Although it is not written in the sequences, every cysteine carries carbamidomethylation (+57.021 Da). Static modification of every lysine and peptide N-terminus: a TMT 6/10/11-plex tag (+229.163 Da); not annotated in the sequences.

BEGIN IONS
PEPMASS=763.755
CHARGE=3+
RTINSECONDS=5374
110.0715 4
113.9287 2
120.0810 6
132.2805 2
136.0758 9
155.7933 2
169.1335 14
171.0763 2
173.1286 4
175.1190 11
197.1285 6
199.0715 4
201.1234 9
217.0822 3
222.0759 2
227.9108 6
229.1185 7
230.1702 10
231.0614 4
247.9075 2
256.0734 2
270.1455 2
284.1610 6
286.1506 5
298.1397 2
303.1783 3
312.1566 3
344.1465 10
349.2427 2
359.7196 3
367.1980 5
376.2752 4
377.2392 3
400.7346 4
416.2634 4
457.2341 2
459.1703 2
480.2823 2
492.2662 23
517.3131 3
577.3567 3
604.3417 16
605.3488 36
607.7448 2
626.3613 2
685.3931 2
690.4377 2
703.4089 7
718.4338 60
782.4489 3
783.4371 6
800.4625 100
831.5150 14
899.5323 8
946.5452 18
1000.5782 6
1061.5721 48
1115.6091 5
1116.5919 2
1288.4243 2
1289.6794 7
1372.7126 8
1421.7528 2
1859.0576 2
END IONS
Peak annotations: 175.1190 is y1 +R; 303.1783 is y2 +Q; 416.2634 is y3 +L; 517.3131 is y4 +T; 604.3417 is y5 +S; 703.4089 is y6 +V; 800.4625 is y7 +P; 400.7346 is y7 2+; 899.5323 is y8 +V; 1000.5782 is y9 +T; 1115.6091 is y10 +D; 377.2392 is b1 +F; 492.2662 is b2 +D; 605.3488 is b3 +I; 718.4338 is b4 +L; 831.5150 is b5 +L; 946.5452 is b6 +D; 1061.5721 is b7 +D; 1289.6794 is b9 +LD; 286.1506 is y2-NH3; 685.3931 is y6-H2O; 782.4489 is y7-H2O; 783.4371 is y7-NH3; 1372.7126 is b10-H2O; 349.2427 is a1; 577.3567 is a3; 690.4377 is a4; 169.1335 is int VP-CO; 173.1286 is int TV-CO; 197.1285 is int VP; 199.0715 is int DT-H2O; 201.1234 is int TV; 217.0822 is int DT; 229.1185 is int DI; 231.0614 is int DD; 284.1610 is int PVS; 344.1465 is int LDD; 459.1703 is int DDLD; 120.0810 is F immonium; 230.1702 is tag ion
First choice: FDILLDDLDTVPVSTLQR, probability 99%
Modified residues: only the fixed ones | Formula: C100[13C]4H170N23[15N]O33 | Calculated monoisotopic mass: 2288.2467 Da | Explained intensity: 88% | Protein's organism: Homo sapiens | Neutral mass: 2288.243 Da | Order not shown by the fragments: none

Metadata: Derived from Homo sapiens. Experimental condition: strain: HEK293; material: cell lysate; treatment: anti-myc co-immunoprecipitation (PMP22 bait); extract: anti-myc immunoprecipitate; method: TMT 6-plex, MudPIT LC-MS/MS. Protease: trypsin. Fragmentation was done with HCD.